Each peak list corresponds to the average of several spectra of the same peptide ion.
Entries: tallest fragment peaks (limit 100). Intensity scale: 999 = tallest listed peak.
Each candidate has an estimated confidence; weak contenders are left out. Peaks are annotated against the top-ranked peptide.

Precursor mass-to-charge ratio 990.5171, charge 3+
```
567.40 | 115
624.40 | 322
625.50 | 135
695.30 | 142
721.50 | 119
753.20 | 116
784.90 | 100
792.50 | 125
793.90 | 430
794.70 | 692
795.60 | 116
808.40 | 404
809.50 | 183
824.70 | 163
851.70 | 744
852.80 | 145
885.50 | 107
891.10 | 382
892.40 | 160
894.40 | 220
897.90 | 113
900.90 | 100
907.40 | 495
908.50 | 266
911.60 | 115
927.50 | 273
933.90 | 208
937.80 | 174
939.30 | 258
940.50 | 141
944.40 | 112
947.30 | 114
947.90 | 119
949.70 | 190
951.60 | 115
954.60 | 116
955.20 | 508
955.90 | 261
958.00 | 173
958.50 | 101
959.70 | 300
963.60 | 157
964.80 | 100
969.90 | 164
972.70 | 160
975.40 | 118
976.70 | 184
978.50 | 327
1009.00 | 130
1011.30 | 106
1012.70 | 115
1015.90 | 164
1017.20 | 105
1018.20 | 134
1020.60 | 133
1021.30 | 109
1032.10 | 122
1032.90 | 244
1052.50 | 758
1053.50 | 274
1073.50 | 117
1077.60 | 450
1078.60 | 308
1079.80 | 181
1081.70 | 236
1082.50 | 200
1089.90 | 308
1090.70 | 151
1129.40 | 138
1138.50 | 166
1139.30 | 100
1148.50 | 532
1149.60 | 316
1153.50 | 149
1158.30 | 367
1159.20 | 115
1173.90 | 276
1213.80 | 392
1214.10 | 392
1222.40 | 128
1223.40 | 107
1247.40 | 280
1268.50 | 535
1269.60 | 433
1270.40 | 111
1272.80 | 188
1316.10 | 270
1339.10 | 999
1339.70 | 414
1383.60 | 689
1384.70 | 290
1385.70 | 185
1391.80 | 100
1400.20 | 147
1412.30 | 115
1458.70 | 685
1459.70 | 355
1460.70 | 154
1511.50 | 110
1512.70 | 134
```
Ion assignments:
695.30  y7
808.40  y8 +L
907.40  y9 +V
1020.60  y10 +I
1077.60  y11 +G
1148.50  y12 +A
1458.70  y15 +PNV
793.90  y16 2+ +K
851.70  y17 2+ +D
959.70  y19 2+ +TD
1015.90  y20 2+ +I
1089.90  y21 2+ +F
1158.30  y22 2+ +H
891.10  y26 3+
1400.20  y27 2+ +E
1052.50  b10
1153.50  b11 +T
1268.50  b12 +D
1383.60  b13 +D
911.60  b17 2+
975.40  b19 2+ +AG
1032.10  b20 2+ +I
1081.70  b21 2+ +V
1339.10  b27 2+
1412.30  b28 2+ +F
624.40  y6 or y13 2+
809.50  y8 iso1
908.50  y9 iso1
1053.50  b10 iso1
1078.60  y11 iso1
1149.60  y12 iso1
1269.60  b12 iso1
1384.70  b13 iso1
1459.70  y15 iso1
Putative peptide: VAEGAVQHFITDDKPNVAGIVLAGSADFK, 99%
Theoretical neutral mass: 2968.5294 Da
Cleavages seen: 18 of 28
From protein: Eukaryotic peptide chain release factor subunit 1 (sup45, P79063)
Position in protein: 202-230
Residues the ladder does not order: V1-A2, G4-Q7, P15-V17, A23-D27

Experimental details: The sample was taken from Schizosaccharomyces pombe. Fragmentation method: CID. Fragment tolerance: 0.5 m/z.